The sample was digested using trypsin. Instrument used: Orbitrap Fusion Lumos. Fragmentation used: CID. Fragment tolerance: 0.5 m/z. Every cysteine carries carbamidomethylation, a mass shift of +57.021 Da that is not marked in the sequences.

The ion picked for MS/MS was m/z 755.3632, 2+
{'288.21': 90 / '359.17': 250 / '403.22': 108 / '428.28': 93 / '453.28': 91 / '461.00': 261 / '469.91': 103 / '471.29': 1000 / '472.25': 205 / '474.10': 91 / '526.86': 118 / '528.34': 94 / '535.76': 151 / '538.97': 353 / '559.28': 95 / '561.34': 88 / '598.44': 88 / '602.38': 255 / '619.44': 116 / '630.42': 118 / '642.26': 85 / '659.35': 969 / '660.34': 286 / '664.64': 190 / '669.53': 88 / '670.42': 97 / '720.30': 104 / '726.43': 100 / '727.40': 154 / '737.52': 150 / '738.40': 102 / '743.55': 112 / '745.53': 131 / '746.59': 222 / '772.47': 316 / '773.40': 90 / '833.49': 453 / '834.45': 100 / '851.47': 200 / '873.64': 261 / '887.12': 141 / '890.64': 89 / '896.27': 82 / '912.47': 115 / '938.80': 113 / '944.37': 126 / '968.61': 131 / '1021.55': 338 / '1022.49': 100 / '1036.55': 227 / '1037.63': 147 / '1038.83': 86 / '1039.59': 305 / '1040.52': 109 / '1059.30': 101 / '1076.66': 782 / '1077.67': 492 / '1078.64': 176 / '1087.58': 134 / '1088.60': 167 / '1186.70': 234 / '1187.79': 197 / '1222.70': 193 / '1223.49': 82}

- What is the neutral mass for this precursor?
  In daltons, 1508.712, from (m/z − 1.00728) × 2.

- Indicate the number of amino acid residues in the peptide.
  14 residues in total.

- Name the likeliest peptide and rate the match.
  TWGEYTIGMPAAGR - 0.99

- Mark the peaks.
  288.21 -> b2 | 453.28 -> y5-H2O | 471.29 -> y5 | 472.25 -> y5 M+1 | 602.38 -> y6 | 659.35 -> y7 | 660.34 -> y7 M+1 | 720.30 -> b6-H2O | 738.40 -> b6 | 746.59 -> parent-H2O++ | 772.47 -> y8 | 773.40 -> y8 M+1 | 833.49 -> b7-H2O | 834.45 -> b7-H2O M+1 | 851.47 -> b7 | 873.64 -> y9 | 1021.55 -> b9-H2O | 1022.49 -> b9-H2O M+1 | 1036.55 -> y10 | 1037.63 -> y10 M+1 | 1039.59 -> b9 | 1040.52 -> b9 M+1 | 1222.70 -> y12

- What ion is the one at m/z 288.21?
  Identity of m/z 288.21: b2 - the first 2 residues (TW), charge 1+.

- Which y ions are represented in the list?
  y5, y6, y7, y8, y9, y10 and y12.

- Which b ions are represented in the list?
  b2, b6, b7 and b9.

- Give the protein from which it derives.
  1,4-alpha-glucan branching enzyme (L860_03690, A0A9X5R455), residues 564 to 577.